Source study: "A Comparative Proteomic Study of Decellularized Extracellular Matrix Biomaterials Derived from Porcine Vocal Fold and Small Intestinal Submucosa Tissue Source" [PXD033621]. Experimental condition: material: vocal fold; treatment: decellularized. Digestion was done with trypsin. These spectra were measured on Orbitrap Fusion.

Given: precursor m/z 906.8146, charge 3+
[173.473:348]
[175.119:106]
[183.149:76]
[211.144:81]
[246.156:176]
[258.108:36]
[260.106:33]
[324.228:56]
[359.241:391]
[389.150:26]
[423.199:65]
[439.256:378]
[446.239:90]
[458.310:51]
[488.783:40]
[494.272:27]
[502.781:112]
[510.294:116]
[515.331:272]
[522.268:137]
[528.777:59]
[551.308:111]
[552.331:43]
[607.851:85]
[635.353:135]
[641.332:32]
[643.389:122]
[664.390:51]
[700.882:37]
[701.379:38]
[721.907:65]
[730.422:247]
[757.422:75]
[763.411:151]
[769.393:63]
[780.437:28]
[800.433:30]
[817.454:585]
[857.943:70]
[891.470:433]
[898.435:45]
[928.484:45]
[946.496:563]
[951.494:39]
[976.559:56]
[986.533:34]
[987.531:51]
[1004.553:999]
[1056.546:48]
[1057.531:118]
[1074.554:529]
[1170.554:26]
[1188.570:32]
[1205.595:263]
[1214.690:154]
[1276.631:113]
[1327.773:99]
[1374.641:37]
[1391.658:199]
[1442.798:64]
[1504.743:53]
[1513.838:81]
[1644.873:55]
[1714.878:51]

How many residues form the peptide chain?
Residues: 25.

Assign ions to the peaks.
175.119 = y1, 246.156 = y2, 359.241 = y3, 458.310 = y4, 515.331 = y5, 643.389 = y6, 730.422 = y7, 817.454 = y8, 946.496 = y9, 1074.554 = y10, 1205.595 = y11, 1276.631 = y12, 1391.658 = y13, 1504.743 = y14, 1714.878 = y16, 857.943 = y16²⁺, 423.199 = b4, 522.268 = b5, 635.353 = b6, 763.411 = b7, 891.470 = b8, 446.239 = b8²⁺, 1004.553 = b9, 502.781 = b9²⁺, 551.308 = b10²⁺, 1214.690 = b11, 607.851 = b11²⁺, 1327.773 = b12, 664.390 = b12²⁺, 1442.798 = b13, 721.907 = b13²⁺, 1513.838 = b14, 757.422 = b14²⁺, 1644.873 = b15, 951.494 = b17²⁺, 800.433 = y8-NH3, 928.484 = y9-H2O, 1056.546 = y10-H2O, 1057.531 = y10-NH3, 528.777 = y10-H2O²⁺, 1188.570 = y11-NH3, 1374.641 = y13-NH3, 987.531 = b9-NH3, 494.272 = b9-NH3²⁺, 976.559 = a9, 183.149 = internal LP-CO, 211.144 = internal LP, 258.108 = internal QE, 260.106 = internal MQ, 324.228 = internal LPL, 389.150 = internal MQE, 439.256 = internal PLLD, 510.294 = internal PLLDA, 641.332 = internal PLLDAM

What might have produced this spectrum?
  DAVHVLQQLPLLDAMQESSQGVLAR, 99%